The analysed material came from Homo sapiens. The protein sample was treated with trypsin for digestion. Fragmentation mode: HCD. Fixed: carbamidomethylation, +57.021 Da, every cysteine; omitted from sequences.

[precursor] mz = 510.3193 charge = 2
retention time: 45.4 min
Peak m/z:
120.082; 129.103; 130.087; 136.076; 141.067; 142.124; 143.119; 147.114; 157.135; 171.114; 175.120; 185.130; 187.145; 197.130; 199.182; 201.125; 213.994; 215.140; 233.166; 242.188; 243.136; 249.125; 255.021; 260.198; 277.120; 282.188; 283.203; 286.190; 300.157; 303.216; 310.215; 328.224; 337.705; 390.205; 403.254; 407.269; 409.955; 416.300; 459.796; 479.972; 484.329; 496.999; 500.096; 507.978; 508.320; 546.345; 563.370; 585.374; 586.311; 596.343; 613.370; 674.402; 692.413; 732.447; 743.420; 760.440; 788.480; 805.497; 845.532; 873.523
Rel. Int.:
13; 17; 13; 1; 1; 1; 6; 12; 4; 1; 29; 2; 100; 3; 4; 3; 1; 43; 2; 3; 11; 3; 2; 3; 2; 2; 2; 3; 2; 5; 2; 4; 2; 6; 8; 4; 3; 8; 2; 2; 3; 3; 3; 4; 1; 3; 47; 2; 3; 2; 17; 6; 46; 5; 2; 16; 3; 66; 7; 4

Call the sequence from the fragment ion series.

With a charge of 2+, the precursor at m/z 510.3193 amounts to 1018.624 Da as a neutral molecule.

y-ion ladder, read starting at the C-terminus, from H2O plus a proton (19.018):
y1 175.120: +156.102 = R
y2 303.216: +128.096 = K
y3 416.300: +113.084 = L/I
y4 563.370: +147.070 = F
y5 692.413: +129.043 = E
y6 805.497: +113.084 = L/I
From the final y ion to the full peptide (MH+): 214.13 = a gap consistent with L/I + T

For the b series, read from the N-terminus and start from a proton (1.007):
b2 215.140: +214.133 = a gap consistent with L/I + T
b3 328.224: +113.084 = L/I

Reading, N- to C-terminus: <214.133>LEFLKR (unresolved stretches are given as masses). Read L as L or I.

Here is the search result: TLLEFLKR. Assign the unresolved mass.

214.133 Da is TL, whose residues add up to 214.132.
The whole peptide comes to 1018.618 Da, against 1018.624 measured.

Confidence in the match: 99%
Fragment ions: y1 = 175.120, y2 = 303.216, y3 = 416.300, y4 = 563.370, y4++ = 282.188, y5 = 692.413, y6 = 805.497, y6++ = 403.254, y7++ = 459.796, b2 = 215.140, b3 = 328.224, y2-NH3 = 286.190, y4-NH3 = 546.345, y5-H2O = 674.402, y5-H2O++ = 337.705, b2-H2O = 197.130, b3-H2O = 310.215, a2 = 187.145, internal LK = 242.188, internal LE = 243.136, internal EF-CO = 249.125, internal EF = 277.120, internal LEF = 390.205, immonium F = 120.082